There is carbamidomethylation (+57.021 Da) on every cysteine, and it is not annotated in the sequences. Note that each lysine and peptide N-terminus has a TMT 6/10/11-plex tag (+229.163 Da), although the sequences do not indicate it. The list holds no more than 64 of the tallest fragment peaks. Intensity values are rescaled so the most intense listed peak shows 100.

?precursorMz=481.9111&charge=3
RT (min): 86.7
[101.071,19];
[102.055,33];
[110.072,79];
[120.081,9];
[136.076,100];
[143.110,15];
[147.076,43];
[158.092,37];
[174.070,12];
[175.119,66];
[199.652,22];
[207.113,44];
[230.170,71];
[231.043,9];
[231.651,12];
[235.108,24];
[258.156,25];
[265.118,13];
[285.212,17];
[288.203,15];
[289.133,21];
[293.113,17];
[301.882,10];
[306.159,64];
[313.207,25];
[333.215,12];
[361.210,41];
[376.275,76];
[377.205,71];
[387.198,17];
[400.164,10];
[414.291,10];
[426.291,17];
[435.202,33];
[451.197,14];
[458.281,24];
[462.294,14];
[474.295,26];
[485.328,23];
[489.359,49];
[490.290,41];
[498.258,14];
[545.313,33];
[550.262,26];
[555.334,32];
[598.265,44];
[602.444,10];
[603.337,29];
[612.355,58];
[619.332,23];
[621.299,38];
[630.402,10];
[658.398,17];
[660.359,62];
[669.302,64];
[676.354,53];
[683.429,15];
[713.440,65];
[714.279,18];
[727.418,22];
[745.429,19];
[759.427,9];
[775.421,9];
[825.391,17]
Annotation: 175.119 y1 +R, 306.159 y2 +M, 435.202 y3 +E, 598.265 y4 +Y, 669.302 y5 +A, 825.391 y7 +GV, 377.205 b1 +M[+15.9949], 490.290 b2 +I, 619.332 b3 +E, 676.354 b4 +G, 775.421 b5 +V, 158.092 y1-NH3, 289.133 y2-NH3, 426.291 b2-CH4SO, 555.334 b3-CH4SO, 612.355 b4-CH4SO, 462.294 a2, 102.055 E immonium, 136.076 Y immonium, 230.170 whole tag
Possible identities: {"M[+15.9949]IEGVAYEMR": "secure, 99%"}
Chemical formula: C59[13C]4H103N14[15N]O19S2 | Calculated mass: 1442.7101 Da | Precursor error: +1.0 ppm | Share of listed intensity explained: 44% | Bonds covered: 9 of 9 | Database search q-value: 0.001 | Source protein: Myosin-binding protein C, cardiac-type (Mybpc3, O70468) | Residues: 832-841 | Species: Mus musculus | Observed mass: 1442.711 Da

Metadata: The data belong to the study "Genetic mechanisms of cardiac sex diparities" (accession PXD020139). The sample under study is from Mus musculus. Recorded for this sample: material: heart; mixed conditions: sexes and strains or genotypes in one TMT set; fraction: 3. Proteolysis was carried out with trypsin. Spectra were acquired by HCD fragmentation; the instrument was Q Exactive HF.